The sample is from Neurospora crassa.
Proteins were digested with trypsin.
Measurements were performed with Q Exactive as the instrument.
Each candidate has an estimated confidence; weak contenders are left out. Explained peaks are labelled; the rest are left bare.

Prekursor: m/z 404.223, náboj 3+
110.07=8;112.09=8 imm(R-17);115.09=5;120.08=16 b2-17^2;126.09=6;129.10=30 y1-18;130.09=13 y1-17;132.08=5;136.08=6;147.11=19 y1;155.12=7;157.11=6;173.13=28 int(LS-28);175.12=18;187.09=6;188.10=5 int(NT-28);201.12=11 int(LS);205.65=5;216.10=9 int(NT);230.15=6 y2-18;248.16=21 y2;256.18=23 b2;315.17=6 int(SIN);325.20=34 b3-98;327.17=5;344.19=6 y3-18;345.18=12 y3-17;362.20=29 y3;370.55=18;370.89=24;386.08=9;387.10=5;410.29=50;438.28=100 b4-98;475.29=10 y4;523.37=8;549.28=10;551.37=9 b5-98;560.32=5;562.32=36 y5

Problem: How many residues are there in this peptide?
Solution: 10 residues.

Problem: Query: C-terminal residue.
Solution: Lysine, written K.

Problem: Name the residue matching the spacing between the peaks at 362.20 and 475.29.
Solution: Difference 113.09, in line with leucine or isoleucine (L/I) (residue mass 113.08).

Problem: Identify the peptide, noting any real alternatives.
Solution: RVS[Phospho]LLSINTK - very high

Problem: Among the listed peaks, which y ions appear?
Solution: y1, y2, y3, y4 and y5.

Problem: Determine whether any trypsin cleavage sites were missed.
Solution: 1 in total, after R1.